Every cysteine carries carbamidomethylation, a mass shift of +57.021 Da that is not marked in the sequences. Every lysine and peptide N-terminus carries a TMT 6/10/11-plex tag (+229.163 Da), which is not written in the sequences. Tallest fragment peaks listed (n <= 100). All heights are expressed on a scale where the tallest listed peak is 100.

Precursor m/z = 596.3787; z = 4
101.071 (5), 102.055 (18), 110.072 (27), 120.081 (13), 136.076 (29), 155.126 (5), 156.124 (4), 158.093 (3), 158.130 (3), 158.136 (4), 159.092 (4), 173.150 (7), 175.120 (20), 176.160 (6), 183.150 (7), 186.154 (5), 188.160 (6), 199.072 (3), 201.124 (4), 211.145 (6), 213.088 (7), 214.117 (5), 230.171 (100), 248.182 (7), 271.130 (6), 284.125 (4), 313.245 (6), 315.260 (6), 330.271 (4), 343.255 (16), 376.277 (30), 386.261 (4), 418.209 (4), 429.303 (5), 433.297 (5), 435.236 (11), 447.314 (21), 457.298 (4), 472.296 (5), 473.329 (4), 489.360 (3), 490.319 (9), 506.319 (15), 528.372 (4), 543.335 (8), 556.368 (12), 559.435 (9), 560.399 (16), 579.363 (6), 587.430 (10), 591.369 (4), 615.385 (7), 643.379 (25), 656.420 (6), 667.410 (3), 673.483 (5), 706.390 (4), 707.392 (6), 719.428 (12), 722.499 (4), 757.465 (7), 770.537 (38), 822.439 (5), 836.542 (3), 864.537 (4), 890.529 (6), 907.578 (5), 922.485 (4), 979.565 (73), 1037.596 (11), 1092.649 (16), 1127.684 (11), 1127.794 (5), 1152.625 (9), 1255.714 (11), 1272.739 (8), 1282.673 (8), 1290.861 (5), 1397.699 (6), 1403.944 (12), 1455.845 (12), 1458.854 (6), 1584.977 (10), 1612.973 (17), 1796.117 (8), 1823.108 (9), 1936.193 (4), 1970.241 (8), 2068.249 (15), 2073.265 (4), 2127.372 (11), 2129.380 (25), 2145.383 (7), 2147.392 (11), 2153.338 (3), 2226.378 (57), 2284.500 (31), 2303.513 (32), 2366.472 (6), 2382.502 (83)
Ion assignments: 136.076 imm. Y | 230.171 cleaved tag | 376.277 y_1 | 429.303 y_2-H2O | 447.314 y_2 | 559.435 a_1 | 560.399 y_3 | 587.430 b_1 | 673.483 y_4 | 722.499 a_2 | 770.537 y_5 | 836.542 a_3 | 864.537 b_3 | 979.565 b_4 | 1092.649 b_5 | 1127.794 y_6 | 1255.714 b_6 | 1290.861 y_7 | 1403.944 y_8 | 1584.977 a_7 | 1612.973 b_7 | 1823.108 b_9 | 1936.193 b_10 | 2382.502 precursor
Likeliest peptide: KYNDIYKPLLAK - 99%
Molecular formula: C102[13C]16H192N20[15N]4O26
Mass error: -0.0 ppm
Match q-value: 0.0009
Precursor neutral mass: 2381.486 Da
Residues whose order the peaks leave open: Y2-N3

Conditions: Taxon: Homo sapiens. The sample: strain: iPSC line with NKX2-1 GFP and SFTPC tdTomato reporters; material: iPSC-derived alveolar epithelial type 2 cells; genotype: doxycycline-inducible KRAS G12D in AAVS1; extract: whole proteome; tmt mix: doxycycline vs vehicle. Proteins were subjected to digestion with trypsin. Spectrometer: Q Exactive HF-X. Fragments with a clear isotope pattern were recalculated as singly charged ions.